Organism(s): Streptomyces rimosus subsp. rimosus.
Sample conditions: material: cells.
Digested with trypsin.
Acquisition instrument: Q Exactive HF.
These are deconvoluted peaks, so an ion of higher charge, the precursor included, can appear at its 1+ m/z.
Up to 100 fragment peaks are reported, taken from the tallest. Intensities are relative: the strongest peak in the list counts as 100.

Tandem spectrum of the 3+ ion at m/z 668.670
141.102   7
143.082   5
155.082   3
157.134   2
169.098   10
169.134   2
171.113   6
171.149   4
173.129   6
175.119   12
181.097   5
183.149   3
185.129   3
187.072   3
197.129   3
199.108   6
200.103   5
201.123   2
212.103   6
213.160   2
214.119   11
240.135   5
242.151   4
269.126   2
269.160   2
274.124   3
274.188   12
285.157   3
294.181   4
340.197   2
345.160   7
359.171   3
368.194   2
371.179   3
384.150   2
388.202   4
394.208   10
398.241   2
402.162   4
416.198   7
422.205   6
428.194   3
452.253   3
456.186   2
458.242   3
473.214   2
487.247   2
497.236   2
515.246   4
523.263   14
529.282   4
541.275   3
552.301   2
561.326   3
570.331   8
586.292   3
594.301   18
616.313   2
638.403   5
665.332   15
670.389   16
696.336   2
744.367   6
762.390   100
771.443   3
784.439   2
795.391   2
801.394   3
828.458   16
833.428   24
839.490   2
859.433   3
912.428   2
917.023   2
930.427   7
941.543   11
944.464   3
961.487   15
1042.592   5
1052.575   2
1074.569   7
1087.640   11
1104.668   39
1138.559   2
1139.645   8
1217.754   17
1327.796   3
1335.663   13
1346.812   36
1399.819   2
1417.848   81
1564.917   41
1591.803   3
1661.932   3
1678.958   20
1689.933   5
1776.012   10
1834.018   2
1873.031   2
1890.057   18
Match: AAAMALSGAGEIQAPAAGAYGR
ID confidence: 99%
Modifications: none
Elemental formula: C85H138N26O28S
Annotated peaks: 143.082 b2; 175.119 y1; 200.103 int(AAG); 214.119 b3; 240.135 int(APA); 274.124 int(AAM); 345.160 b4; 368.194 int(QAPA); 388.202 a5; 416.198 b5; 523.263 y5; 529.282 b6; 594.301 y6; 616.313 b7; 665.332 y7; 744.367 b9; 762.390 y8; 801.394 b10; 833.428 y9; 912.428 b11-H2O; 944.464 y10-NH3; 961.487 y10; 1074.569 y11; 1591.803 b19-H2O